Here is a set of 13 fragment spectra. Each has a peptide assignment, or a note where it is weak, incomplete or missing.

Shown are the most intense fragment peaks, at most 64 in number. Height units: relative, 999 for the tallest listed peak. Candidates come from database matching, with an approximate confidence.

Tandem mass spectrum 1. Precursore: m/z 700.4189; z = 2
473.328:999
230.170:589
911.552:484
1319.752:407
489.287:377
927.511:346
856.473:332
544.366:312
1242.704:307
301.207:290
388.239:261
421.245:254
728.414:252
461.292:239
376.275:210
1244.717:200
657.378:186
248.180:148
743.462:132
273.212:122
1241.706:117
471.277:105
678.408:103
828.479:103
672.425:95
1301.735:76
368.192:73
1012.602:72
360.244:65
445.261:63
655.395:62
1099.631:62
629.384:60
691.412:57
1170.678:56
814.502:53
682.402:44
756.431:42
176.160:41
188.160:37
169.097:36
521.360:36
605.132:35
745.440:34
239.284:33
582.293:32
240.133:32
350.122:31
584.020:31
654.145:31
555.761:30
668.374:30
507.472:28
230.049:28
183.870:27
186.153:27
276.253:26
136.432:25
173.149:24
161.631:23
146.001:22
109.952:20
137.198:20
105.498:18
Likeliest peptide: (tmt)-ASTPAAQAPK(tmt) - 0.99
Annotation: 169.097 internal PA, 230.170 tag ion, 240.133 internal PAA, 273.212 a1, 301.207 b1, 360.244 a2, 368.192 internal PAAQ, 376.275 y1, 388.239 b2, 461.292 a3, 471.277 b3-18, 473.328 y2, 489.287 b3, 544.366 y3, 629.384 a5, 655.395 y4-17, 657.378 b5, 672.425 y4, 691.412 prec-18^2, 728.414 b6, 743.462 y5, 814.502 y6, 828.479 a7, 856.473 b7, 911.552 y7, 927.511 b8, 1012.602 y8, 1099.631 y9

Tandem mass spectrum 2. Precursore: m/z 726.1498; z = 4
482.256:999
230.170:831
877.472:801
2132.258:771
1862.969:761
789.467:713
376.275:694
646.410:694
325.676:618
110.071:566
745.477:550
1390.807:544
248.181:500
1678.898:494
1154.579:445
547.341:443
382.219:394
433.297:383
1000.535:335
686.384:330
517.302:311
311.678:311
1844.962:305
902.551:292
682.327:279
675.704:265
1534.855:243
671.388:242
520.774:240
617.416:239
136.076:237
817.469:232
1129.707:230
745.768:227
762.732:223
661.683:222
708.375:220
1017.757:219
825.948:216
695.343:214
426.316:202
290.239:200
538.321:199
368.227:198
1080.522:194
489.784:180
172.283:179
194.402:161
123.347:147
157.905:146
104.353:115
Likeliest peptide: (tmt)-DHPALNYNIVSGPPSHNIVVNGK(tmt) at M+1 - 0.99
From protein: Serine palmitoyltransferase 1 (SPTLC1, A0A8C0MMP0)
Protein positions: 76-98
Annotation: 110.071 imm. H, 136.076 imm. Y, 230.170 tag ion, 325.676 b4^2, 376.275 y1, 382.219 b5^2, 433.297 y2, 482.256 b2, 520.774 b7^2, 547.341 y3, 646.410 y4, 745.477 y5, 817.469 y14^2, 877.472 b6, 1154.579 b8, 1390.807 y11, 1534.855 y13

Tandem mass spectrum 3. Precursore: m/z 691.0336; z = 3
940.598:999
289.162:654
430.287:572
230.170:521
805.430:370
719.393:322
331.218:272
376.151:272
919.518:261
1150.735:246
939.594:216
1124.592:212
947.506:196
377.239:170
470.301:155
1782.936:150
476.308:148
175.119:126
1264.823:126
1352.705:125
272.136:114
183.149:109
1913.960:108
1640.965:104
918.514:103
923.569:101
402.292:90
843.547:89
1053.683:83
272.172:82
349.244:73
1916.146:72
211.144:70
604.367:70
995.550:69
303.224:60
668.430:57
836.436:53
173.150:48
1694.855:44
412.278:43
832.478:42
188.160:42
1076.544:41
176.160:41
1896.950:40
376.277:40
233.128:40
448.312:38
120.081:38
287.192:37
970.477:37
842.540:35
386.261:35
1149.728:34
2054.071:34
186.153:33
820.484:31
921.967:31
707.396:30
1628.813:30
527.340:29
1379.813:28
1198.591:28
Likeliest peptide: (tmt)-FVQDLDESFK(tmt)DNR - 0.99
Annotation: 120.081 imm. F, 175.119 y1, 230.170 tag ion, 272.136 y2-17, 289.162 y2, 349.244 a1, 377.239 b1, 448.312 a2, 476.308 b2, 604.367 b3, 707.396 internal SFK(tmt)D, 719.393 b4, 832.478 b5, 947.506 b6, 995.550 y6, 1076.544 b7, 1124.592 y7, 1352.705 y9, 1694.855 y12, 1782.936 b11

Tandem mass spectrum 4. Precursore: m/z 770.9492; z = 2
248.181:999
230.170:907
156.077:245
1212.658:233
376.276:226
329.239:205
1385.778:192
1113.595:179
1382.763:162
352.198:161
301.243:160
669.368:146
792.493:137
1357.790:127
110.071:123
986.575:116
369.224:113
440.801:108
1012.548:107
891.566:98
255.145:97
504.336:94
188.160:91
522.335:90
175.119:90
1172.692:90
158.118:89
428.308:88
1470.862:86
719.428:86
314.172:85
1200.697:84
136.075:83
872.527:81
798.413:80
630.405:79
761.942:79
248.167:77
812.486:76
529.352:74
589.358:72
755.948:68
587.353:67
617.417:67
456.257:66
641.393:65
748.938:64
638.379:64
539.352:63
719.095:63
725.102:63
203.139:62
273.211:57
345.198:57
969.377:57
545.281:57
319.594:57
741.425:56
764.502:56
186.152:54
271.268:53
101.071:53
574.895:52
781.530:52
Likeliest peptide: (tmt)-VVTTLENVSPPR - 0.99
Annotation: 175.119 y1, 230.170 tag ion, 255.145 y2-17, 301.243 a1, 329.239 b1, 352.198 y3-17, 369.224 y3, 428.308 b2, 456.257 y4, 529.352 b3, 630.405 b4, 669.368 y6, 761.942 prec-18^2, 798.413 y7, 872.527 b6, 986.575 b7, 1012.548 y9, 1113.595 y10, 1212.658 y11

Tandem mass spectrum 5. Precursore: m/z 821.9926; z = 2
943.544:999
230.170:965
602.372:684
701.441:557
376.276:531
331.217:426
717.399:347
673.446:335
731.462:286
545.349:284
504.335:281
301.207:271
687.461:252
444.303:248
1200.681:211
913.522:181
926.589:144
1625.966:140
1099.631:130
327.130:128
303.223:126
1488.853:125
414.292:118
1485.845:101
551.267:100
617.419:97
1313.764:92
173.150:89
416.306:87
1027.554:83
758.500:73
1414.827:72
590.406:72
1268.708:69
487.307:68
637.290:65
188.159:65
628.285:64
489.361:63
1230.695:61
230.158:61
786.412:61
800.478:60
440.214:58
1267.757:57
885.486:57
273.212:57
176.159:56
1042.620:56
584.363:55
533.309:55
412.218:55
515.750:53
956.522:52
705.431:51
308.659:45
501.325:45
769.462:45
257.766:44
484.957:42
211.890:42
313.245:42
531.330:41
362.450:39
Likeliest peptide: (tmt)-ALSTDPAAPTLK(tmt) - 0.75 or another sequence or form - 0.25
Annotation: 230.170 tag ion, 273.212 a1, 301.207 b1, 376.276 y1, 414.292 b2, 489.361 y2, 501.325 b3, 584.363 b4-18, 590.406 y3, 602.372 b4, 687.461 y4, 717.399 b5, 758.500 y5, 885.486 b7, 926.589 y7, 956.522 b8

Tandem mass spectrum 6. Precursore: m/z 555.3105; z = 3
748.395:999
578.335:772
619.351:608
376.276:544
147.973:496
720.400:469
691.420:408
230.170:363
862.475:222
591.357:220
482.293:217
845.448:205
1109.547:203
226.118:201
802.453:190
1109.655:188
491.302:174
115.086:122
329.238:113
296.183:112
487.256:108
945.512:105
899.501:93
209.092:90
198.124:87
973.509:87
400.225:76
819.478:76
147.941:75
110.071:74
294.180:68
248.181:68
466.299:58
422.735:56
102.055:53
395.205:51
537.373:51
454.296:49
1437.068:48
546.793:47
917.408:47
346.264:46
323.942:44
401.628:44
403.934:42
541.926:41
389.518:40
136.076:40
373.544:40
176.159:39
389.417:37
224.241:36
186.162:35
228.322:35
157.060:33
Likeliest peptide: (tmt)-VH(ox)HEPQLSDK(tmt) - 0.60 or (tmt)-VHH(ox)EPQLSDK(tmt) - 0.15 or another sequence or form - 0.25
Same sequence; the site is what is uncertain.
Annotation (top candidate): 102.055 imm. E, 110.071 imm. H, 198.124 internal PQ-28, 226.118 internal PQ, 230.170 tag ion, 329.238 b1, 376.276 y1, 454.296 a2, 482.293 b2, 487.256 b6^2, 491.302 y2, 578.335 y3, 591.357 a3, 619.351 b3, 691.420 y4, 720.400 a4, 748.395 b4, 802.453 y5-17, 819.478 y5, 845.448 b5, 899.501 y6-17, 945.512 a6, 973.509 b6

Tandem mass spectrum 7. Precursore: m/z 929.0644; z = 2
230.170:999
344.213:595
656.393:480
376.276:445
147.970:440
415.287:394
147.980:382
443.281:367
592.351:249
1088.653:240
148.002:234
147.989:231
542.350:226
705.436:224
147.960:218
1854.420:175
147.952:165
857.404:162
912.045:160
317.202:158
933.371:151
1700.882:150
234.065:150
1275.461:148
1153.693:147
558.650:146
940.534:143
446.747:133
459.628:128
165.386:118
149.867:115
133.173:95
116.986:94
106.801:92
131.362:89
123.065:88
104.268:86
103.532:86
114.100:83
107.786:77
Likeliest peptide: (tmt)-NVVNLGNLVIESK(tmt) - 0.99
From protein: E3 ubiquitin-protein ligase TRIM33 (TRIM33, A0A8C0QGB7)
Protein positions: 469-481
Annotation: 230.170 tag ion, 344.213 b1, 376.276 y1, 415.287 a2, 443.281 b2, 542.350 b3, 592.351 y3, 656.393 b4, 705.436 y4, 940.534 b7, 1088.653 y8

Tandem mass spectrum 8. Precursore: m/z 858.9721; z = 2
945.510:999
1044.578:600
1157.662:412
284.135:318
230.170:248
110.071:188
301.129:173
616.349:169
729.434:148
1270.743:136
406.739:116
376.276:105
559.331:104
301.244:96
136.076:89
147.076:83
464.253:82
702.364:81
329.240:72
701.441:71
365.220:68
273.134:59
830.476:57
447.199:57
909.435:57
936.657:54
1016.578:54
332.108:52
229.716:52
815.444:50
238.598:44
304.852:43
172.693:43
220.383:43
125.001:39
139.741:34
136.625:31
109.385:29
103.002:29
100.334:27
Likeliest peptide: (tmt)-VTEGLTDVILYHQ - 0.99
Annotation: 110.071 imm. H, 136.076 imm. Y, 147.076 y1, 230.170 tag ion, 273.134 internal YH-28, 284.135 y2, 301.129 internal YH, 301.244 a1, 329.240 b1, 447.199 y3, 559.331 b3, 616.349 b4, 701.441 a5, 729.434 b5, 830.476 b6, 945.510 b7, 1016.578 a8, 1044.578 b8, 1157.662 b9, 1270.743 b10

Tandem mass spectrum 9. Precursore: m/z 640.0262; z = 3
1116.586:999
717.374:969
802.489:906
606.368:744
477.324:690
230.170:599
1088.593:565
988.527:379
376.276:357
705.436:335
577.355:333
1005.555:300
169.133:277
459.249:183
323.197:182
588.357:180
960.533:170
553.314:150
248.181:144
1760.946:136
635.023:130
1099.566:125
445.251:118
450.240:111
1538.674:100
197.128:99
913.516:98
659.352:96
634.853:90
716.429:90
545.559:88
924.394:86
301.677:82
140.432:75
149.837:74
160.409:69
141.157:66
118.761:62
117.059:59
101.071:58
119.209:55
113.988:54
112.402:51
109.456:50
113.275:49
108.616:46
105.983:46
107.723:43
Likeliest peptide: (tmt)-SREDLSAQPVQ(deam)TK(tmt) - 0.99
From protein: Tight junction protein 1 (TJP1, O97758)
Protein positions: 616-628
Annotation: 101.071 imm. Q, 169.133 internal PV-28, 197.128 internal PV, 230.170 tag ion, 301.677 b3^2, 376.276 y1, 450.240 b6-18^2, 459.249 b6^2, 477.324 y2, 588.357 y3-18, 606.368 y3, 705.436 y4, 717.374 b4, 802.489 y5, 913.516 y6-17, 960.533 a7, 988.527 b7, 1088.593 a8, 1099.566 b8-17, 1116.586 b8

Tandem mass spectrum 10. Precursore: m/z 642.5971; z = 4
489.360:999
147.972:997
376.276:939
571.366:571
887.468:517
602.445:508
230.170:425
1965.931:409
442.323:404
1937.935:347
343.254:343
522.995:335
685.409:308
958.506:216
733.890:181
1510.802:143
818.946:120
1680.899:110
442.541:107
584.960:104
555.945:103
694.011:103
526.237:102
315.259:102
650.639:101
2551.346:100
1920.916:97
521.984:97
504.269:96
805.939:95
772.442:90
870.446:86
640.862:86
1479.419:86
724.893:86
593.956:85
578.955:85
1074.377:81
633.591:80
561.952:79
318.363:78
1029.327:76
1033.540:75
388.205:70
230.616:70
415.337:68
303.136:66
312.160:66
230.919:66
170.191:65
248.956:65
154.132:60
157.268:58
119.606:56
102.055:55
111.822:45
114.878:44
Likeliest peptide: (tmt)-IVENSDAVTEILNNGELLK(tmt), carrying a calcium ion in place of two protons (+37.947 Da) at an undetermined site - 0.90
Annotation: 102.055 imm. E, 230.170 tag ion, 315.259 a1, 343.254 b1, 376.276 y1, 442.323 b2, 489.360 y2, 571.366 b3, 602.445 y3, 640.862 y9^2, 685.409 b4, 772.442 b5, 870.446 b6-17, 887.468 b6, 958.506 b7, 1510.802 y11, 1680.899 y13, 1937.935 a16, 1965.931 b16

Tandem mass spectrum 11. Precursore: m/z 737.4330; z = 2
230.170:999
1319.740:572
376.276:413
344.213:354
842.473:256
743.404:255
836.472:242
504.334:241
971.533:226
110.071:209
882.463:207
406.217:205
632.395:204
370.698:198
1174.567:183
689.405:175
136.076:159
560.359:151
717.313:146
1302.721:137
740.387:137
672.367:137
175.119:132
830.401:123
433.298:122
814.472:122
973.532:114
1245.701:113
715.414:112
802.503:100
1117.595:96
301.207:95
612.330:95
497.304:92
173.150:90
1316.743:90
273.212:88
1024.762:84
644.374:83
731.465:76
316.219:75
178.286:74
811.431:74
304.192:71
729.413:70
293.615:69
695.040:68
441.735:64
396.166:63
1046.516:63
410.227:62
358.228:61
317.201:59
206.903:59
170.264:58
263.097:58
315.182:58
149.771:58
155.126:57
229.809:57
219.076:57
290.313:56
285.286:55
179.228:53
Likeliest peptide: (tmt)-AH(ox)AFAVQQK(tmt) - 0.70 or another sequence or form - 0.30
Annotation: 110.071 imm. H, 230.170 tag ion, 273.212 a1, 301.207 b1, 376.276 y1, 497.304 a3, 504.334 y2, 632.395 y3, 644.374 a4, 672.367 b4, 731.465 y4, 743.404 b5, 802.503 y5, 842.473 b6

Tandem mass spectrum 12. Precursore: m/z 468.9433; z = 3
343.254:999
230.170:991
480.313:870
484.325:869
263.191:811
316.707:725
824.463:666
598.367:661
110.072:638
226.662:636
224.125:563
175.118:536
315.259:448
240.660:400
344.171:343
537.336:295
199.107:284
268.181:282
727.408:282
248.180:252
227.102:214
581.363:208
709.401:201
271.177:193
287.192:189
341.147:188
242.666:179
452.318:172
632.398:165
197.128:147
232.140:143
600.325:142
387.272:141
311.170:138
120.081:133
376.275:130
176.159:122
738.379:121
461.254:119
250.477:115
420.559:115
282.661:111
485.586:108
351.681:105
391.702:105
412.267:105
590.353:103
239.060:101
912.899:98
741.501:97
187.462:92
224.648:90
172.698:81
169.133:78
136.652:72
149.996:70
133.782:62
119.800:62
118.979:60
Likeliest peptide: (tmt)-IHTPENPVIR - 0.99
Annotation: 110.072 imm. H, 169.133 internal PV-28, 175.118 y1, 197.128 internal PV, 199.107 internal TP, 227.102 internal PE, 230.170 tag ion, 240.660 b2^2, 242.666 y4^2, 271.177 y2-17, 311.170 internal NPV, 315.259 a1, 341.147 internal PEN, 343.254 b1, 387.272 y3, 452.318 a2, 461.254 b6^2, 480.313 b2, 484.325 y4, 581.363 b3, 598.367 y5, 709.401 y6-18, 727.408 y6, 824.463 y7

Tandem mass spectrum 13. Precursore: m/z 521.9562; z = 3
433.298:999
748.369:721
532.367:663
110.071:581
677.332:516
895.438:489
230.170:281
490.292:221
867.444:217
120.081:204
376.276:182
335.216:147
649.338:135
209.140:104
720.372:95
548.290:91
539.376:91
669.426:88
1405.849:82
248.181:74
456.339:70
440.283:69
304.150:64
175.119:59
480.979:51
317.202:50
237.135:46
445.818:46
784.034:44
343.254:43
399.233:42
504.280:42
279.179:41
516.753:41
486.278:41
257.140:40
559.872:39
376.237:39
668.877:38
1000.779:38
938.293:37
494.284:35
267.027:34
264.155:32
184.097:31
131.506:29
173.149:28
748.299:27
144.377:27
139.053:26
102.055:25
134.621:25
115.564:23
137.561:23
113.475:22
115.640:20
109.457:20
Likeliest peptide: (tmt)-SSSGEAFHVGK(tmt) - 0.99
From protein: Alpha-2-HS-glycoprotein (AHSG, P12763)
Protein positions: 323-333
Annotation: 102.055 imm. E, 110.071 imm. H, 120.081 imm. F, 209.140 internal HV-28, 230.170 tag ion, 237.135 internal HV, 317.202 b1, 335.216 y4^2, 376.237 a2, 376.276 y1, 433.298 y2, 516.753 b8^2, 532.367 y3, 548.290 b4, 649.338 a5, 669.426 y4, 677.332 b5, 720.372 a6, 748.369 b6, 867.444 a7, 895.438 b7

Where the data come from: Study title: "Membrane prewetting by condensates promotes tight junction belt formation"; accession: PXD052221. Sample: Canis lupus familiaris. The digest was prepared with trypsin. The mass spectrometer used for acquisition was Orbitrap Fusion Lumos.